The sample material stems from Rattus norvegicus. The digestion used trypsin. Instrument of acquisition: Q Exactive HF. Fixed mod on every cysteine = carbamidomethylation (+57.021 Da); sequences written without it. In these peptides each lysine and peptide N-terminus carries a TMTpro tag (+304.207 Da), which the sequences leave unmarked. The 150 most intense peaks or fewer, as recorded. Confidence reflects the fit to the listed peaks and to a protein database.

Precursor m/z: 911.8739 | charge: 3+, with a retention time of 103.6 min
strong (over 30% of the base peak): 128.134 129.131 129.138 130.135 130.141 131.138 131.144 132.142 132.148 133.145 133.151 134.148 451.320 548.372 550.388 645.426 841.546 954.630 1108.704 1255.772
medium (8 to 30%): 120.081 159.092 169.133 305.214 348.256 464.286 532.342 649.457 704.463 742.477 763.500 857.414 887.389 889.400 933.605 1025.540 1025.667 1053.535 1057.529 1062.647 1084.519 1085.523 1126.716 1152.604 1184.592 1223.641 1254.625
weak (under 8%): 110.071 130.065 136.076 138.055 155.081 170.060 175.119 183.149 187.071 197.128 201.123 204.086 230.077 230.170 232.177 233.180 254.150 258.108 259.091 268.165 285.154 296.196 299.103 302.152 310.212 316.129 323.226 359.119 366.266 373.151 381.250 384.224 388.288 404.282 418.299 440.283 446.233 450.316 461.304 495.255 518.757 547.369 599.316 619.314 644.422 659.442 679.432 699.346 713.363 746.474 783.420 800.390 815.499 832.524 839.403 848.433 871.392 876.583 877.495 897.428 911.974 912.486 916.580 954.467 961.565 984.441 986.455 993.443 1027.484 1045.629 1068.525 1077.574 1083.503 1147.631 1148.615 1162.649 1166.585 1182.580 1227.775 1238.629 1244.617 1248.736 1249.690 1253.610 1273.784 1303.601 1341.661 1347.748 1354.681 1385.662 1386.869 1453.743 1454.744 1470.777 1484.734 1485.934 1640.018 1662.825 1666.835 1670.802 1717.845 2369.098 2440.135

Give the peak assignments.
451.320 [y(1)], 548.372 [y(2)], 704.463 [y(4)], 832.524 [y(5)], 961.565 [y(6)], 1147.631 [y(8)], 1347.748 [y(10)], 532.342 [b(3)], 645.426 [b(4)], 742.477 [b(5)], 841.546 [b(6)], 954.630 [b(7)], 1025.667 [b(8)], 1126.716 [b(9)], 1273.784 [b(10)], 1386.869 [b(11)], 1485.934 [b(12)], 815.499 [y(5)-NH3], 1108.704 [b(9)-H2O], 1255.772 [b(10)-H2O], 169.133 [internal PV-CO], 187.071 [internal GE], 197.128 [internal PV], 201.123 [internal VT], 254.150 [internal GVP], 258.108 [internal EQ], 259.091 [internal EE], 285.154 [internal QGV], 310.212 [internal VIP], 381.250 [internal AVIP], 120.081 [imm. F], 305.214 [cleaved tag], 128.134 [reporter], 129.131 [reporter], 129.138 [reporter], 130.135 [reporter], 130.141 [reporter], 131.138 [reporter], 131.144 [reporter], 132.142 [reporter], 132.148 [reporter], 133.145 [reporter], 133.151 [reporter], 134.148 [reporter]

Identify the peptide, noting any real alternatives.
GAVIPVLATFIVTGEEQGVPK
Conf.: 99%
Runners-up: none close

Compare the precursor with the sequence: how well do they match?
The error is +0.9 ppm, given a calculated m/z of 911.8731.

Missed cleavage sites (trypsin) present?
No, none.

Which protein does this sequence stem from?
Methylmalonyl-CoA mutase, mitochondrial (Mmut, D3ZKG1), residues 273 to 293.

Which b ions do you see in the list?
b3, b4, b5, b6, b7, b8, b9, b10, b11 and b12.